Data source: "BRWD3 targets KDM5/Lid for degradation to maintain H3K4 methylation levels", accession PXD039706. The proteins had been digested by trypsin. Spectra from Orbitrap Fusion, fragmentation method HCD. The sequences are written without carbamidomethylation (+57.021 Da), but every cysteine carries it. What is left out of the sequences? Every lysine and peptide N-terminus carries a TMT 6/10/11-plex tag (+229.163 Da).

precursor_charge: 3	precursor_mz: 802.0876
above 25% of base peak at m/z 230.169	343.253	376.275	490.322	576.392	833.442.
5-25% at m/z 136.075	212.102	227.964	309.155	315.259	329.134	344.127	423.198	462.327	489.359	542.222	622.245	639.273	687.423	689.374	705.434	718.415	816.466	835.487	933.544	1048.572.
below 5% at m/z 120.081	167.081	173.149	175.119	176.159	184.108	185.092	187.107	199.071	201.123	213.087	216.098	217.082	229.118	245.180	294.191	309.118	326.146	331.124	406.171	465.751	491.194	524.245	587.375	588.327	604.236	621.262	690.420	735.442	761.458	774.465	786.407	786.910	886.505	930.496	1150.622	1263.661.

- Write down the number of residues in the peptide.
  The peptide has 17 residues.

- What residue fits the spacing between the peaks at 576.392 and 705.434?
  Difference 129.042, in line with glutamate (E) (residue mass 129.043).

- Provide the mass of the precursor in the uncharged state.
  Neutral mass = 3 × (m/z − 1.00728) = 2403.241 Da.

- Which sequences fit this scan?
  LFPMDPPNNTDVEESIK, probability 99%

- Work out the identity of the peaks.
  120.081 → F immonium
184.108 → internal PN-CO
185.092 → internal DP-CO
199.071 → internal TD-H2O
201.123 → internal SI
212.102 → internal PN
213.087 → internal DP
216.098 → internal NT
217.082 → internal TD
229.118 → internal VE
230.169 → whole tag
245.180 → y2^2+
309.155 → internal PPN
315.259 → a1
326.146 → internal PNN
331.124 → internal NTD
343.253 → b1
344.127 → internal PMD
376.275 → y1
423.198 → internal PPNN
462.327 → a2
489.359 → y2
490.322 → b2
491.194 → internal FPMD
524.245 → internal PPNNT
542.222 → internal PNNTD
576.392 → y3
587.375 → b3
639.273 → internal PPNNTD
687.423 → y4-H2O
690.420 → a4
705.434 → y4
718.415 → b4
786.407 → y12^2+
786.910 → y12^2+ isotope
816.466 → y5-H2O
833.442 → b5
930.496 → b6
933.544 → y6
1048.572 → y7
1263.661 → y9

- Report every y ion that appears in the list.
  y1, y2, y3, y4, y6, y7, y9 and y12.

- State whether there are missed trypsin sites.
  None present.